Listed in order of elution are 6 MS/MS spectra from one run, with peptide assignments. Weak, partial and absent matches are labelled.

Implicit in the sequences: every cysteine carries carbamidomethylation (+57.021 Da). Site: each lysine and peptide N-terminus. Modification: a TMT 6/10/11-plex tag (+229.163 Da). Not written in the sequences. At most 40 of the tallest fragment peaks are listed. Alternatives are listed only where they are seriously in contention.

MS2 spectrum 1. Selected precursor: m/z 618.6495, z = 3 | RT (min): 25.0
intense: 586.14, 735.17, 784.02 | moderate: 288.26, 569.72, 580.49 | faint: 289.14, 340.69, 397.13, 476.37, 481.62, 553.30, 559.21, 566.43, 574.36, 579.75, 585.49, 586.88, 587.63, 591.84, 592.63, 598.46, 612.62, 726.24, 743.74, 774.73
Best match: RQPS[+79.9663]IASQHHDIR
Estimated confidence: fairly high, 95%
Peaks accounted for:
* 288.26 = y2
* 784.02 = b11^2+
* 340.69 = b4-H3PO4^2+
* 580.49 = b8-H2O^2+
* 735.17 = y12^2+ or b11-H3PO4^2+
* 586.14 = parent-H3PO4^3+

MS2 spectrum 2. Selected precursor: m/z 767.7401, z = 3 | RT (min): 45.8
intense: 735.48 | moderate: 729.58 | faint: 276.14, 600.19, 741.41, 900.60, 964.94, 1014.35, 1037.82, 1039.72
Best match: KQKGSEENLDET[+79.9663]R
Estimated confidence: very low, 35%
Not ruled out: KQKGS[+79.9663]EENLDETR, very low, 25%
Peaks accounted for for the first candidate:
* 600.19 = y4
* 735.48 = parent-H3PO4^3+

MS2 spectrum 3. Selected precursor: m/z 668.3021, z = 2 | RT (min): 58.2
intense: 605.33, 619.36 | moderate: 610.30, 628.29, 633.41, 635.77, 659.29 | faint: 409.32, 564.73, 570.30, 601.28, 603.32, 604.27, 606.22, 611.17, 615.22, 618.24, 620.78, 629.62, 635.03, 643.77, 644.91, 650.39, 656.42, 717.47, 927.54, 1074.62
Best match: SCSS[+79.9663]PVFSR
Estimated confidence: fairly high, 85%
Not ruled out: SCS[+79.9663]SPVFSR, very low, 5%; S[+79.9663]CSSPVFSR, very low, 5%
Peaks accounted for for the first candidate:
* 409.32 = y3
* 605.33 = y5
* 927.54 = b6
* 633.41 = b4-H3PO4
* 619.36 = parent-H3PO4^2+
* 659.29 = parent-H2O^2+
* 606.22 = y5 isotope

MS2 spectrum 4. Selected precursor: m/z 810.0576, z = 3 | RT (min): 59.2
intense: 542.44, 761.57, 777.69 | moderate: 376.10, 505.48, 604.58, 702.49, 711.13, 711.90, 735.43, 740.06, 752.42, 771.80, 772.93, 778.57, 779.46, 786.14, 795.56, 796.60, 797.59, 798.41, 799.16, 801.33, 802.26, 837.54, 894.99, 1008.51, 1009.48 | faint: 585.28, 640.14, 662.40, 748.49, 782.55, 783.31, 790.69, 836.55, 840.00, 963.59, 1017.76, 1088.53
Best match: SRS[+79.9663]PTPQNQDGDTMVEK
Estimated confidence: medium, 75%
Not ruled out: SRSPT[+79.9663]PQNQDGDTMVEK, very low, 15%; S[+79.9663]RSPTPQNQDGDTMVEK, very low, 5%
Peaks accounted for for the first candidate:
* 376.10 = y1
* 505.48 = y2
* 735.43 = y4
* 836.55 = y5
* 1008.51 = y7
* 894.99 = y14^2+
* 640.14 = b3
* 711.13 = b10^2+
* 542.44 = b3-H3PO4
* 798.41 = b13-H3PO4^2+
* 604.58 = b9-H3PO4^2+ or y3
* 777.69 = parent-H3PO4^3+

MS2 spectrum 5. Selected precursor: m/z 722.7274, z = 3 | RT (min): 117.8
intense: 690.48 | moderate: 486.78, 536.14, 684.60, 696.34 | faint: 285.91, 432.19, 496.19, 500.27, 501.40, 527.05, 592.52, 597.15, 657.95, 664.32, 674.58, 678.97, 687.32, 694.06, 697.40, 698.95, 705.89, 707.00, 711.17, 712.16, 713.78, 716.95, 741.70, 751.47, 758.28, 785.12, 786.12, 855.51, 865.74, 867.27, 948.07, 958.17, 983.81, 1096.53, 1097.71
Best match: SNS[+79.9663]KDIQNLSVGLPR
Estimated confidence: low, 55%
Not ruled out: S[+79.9663]NSKDIQNLSVGLPR, very low, 35%
Peaks accounted for for the first candidate:
* 1096.53 = y10
* 785.12 = y12^2+
* 536.14 = b5^2+
* 500.27 = b3-H3PO4
* 486.78 = b5-H3PO4^2+
* 690.48 = parent-H3PO4^3+
* 501.40 = b3-H3PO4 isotope

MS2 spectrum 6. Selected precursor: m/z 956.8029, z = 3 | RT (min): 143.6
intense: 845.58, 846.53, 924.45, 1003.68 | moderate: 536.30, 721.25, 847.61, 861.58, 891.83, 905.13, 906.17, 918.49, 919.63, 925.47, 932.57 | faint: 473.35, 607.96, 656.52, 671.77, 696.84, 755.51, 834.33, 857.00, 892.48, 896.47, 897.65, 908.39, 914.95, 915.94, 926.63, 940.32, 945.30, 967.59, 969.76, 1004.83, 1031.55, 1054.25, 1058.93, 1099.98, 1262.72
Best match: LKEDS[+79.9663]EAES[+79.9663]TESVPLVCK
Estimated confidence: medium, 75%
Not ruled out: LKEDS[+79.9663]EAEST[+79.9663]ESVPLVCK, very low, 5%
Peaks accounted for for the first candidate:
* 536.30 = y2
* 845.58 = y5
* 1031.55 = y7
* 656.52 = b7^2+
* 919.63 = b11^2+
* 671.77 = b8-H3PO4^2+
* 755.51 = b9-H3PO4^2+
* 1003.68 = b13-H2O^2+
* 924.45 = parent-H3PO4^3+
* 846.53 = y5 isotope

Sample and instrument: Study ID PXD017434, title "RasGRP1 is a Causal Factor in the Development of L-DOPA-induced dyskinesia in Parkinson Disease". Sample from Mus musculus. Sample conditions: material: striatum; treatment: L-DOPA; extract: phosphopeptide enrichment (Fe-NTA). Enzyme used for proteolysis: trypsin. Setup: Orbitrap Fusion, CID. Fragments were measured at unit resolution, so match them within 0.5 m/z.